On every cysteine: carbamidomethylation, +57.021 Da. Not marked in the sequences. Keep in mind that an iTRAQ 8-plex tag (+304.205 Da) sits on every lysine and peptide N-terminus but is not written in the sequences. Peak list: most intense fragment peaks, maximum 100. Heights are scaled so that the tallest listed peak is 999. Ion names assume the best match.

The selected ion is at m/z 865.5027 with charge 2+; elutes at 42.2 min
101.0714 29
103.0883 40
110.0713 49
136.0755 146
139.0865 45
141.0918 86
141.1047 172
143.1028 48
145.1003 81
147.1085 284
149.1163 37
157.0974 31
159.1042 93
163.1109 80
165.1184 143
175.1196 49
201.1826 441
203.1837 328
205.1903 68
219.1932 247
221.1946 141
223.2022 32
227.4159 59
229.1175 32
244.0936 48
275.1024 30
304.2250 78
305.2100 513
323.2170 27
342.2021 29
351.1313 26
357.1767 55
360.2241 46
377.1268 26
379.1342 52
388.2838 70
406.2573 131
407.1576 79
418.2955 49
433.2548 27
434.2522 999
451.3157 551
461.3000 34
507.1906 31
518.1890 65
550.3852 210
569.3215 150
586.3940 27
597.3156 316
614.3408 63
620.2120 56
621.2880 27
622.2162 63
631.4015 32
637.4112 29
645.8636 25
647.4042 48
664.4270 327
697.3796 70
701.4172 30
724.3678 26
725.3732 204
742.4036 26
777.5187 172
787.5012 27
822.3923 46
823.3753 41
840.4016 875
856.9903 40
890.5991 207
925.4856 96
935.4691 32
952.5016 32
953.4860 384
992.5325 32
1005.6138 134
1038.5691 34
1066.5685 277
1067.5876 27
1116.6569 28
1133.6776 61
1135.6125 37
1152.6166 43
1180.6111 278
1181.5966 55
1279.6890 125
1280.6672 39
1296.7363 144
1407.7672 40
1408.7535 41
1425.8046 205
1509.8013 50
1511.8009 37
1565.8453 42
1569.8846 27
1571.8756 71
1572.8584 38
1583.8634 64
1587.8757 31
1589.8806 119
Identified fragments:
m/z 451.32: y1
m/z 550.39: y2
m/z 664.43: y3
m/z 777.52: y4
m/z 890.60: y5
m/z 1005.61: y6
m/z 1133.68: y7
m/z 1296.74: y8
m/z 434.25: b1
m/z 597.32: b2
m/z 725.37: b3
m/z 840.40: b4
m/z 953.49: b5
m/z 1066.57: b6
m/z 1180.61: b7
m/z 1279.69: b8
m/z 647.40: y3-17
m/z 1116.66: y7-17
m/z 822.39: b4-18
m/z 823.38: b4-17
m/z 935.47: b5-18
m/z 406.26: a1
m/z 569.32: a2
m/z 697.38: a3
m/z 925.49: a5
m/z 1038.57: a6
m/z 1152.62: a7
m/z 856.99: p-17(2+)
m/z 229.12: internal DL
m/z 244.09: internal QD
m/z 342.20: internal DLL
m/z 357.18: internal QDL
m/z 407.16: internal YQD
m/z 101.07: Imm-Q
m/z 136.08: Imm-Y
m/z 305.21: tag ion
Interpretation: EYQDLLNVK 0.99
Modified residues: only the fixed ones | Formula: C64[13C]14H128N18[15N]2O23 | Bonds covered: 8 of 8 | Stretches of unproven order: none

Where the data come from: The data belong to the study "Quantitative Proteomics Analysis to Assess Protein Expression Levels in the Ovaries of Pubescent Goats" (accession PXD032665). This one is from Capra hircus. Conditions of this sample: strain: Anhui white goat; material: ovary; itraq mix: prepubertal and pubertal ovaries. Proteolysis was carried out with trypsin. The spectra were recorded on Q Exactive HF.